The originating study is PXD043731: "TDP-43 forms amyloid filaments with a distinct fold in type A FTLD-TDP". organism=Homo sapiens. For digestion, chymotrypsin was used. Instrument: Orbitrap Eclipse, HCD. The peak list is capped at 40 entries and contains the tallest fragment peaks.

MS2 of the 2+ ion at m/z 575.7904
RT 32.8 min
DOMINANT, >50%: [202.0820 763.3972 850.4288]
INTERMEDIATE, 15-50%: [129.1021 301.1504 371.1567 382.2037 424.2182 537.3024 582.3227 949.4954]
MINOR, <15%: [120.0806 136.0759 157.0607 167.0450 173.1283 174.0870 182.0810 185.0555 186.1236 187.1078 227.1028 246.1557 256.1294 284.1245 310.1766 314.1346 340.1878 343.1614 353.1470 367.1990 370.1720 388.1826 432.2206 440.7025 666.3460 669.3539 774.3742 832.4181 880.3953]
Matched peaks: 136.0759 [immonium Y] | 174.0870 [a2] | 182.0810 [y1] | 185.0555 [b2-NH3] | 186.1236 [int GK] | 187.1078 [int VS] | 202.0820 [b2] | 227.1028 [int PE] | 284.1245 [b3-NH3] | 301.1504 [b3] | 310.1766 [y2] | 314.1346 [int SPE] | 340.1878 [int PEL] | 367.1990 [y3] | 370.1720 [b4-H2O] | 371.1567 [b4-NH3] | 382.2037 [y7 2+] | 388.1826 [b4] | 424.2182 [y4] | 537.3024 [y5] | 582.3227 [int PELGGK] | 666.3460 [y6] | 763.3972 [y7] | 832.4181 [y8-H2O] | 850.4288 [y8] | 949.4954 [y9]
Assignment: SNVSPELGGKY [almost certain]
Modified residues: none | Molecular formula: C50H79N13O18 | Precursor error: -0.3 ppm | Bond coverage: 9 of 10 | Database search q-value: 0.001 | Protein: Myelin-associated glycoprotein (MAG, P20916) | Neutral mass: 1149.566 Da | Stretches of unproven order: S1-N2